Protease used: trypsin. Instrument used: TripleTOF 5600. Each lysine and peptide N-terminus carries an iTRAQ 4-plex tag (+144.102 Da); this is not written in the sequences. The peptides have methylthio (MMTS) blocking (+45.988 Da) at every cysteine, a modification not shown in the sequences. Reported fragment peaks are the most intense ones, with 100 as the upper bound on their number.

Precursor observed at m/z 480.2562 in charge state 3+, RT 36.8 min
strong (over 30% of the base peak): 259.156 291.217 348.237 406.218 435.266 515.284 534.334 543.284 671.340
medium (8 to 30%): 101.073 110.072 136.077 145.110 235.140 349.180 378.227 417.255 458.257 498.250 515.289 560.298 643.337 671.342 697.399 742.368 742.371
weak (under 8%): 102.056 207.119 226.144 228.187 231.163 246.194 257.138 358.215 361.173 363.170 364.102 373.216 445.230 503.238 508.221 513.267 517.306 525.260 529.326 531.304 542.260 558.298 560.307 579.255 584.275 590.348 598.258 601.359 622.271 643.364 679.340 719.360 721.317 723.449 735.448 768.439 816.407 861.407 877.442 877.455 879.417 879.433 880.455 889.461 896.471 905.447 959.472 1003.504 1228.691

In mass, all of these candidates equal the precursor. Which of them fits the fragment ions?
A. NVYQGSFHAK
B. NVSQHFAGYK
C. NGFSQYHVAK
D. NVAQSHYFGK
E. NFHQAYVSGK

E; NFHQAYVSGK. How many b and y ions match? 3 for A, 3 for B, 3 for C, 4 for D and 12 for E.

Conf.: 0.99
Marked peaks:
mz,ion
435.266,y3
543.284,b3
671.340,b4
348.237,y2
515.284,a3
406.218,b2
534.334,y4
291.217,y1
259.156,b1
110.072,imm H
697.399,y5
136.077,imm Y
145.110,tag ion
378.227,a2
742.371,b5
417.255,y3-H2O
768.439,y6
363.170,QAY internal
525.260,b3-H2O
877.442,a6
517.306,y4-NH3
905.447,b6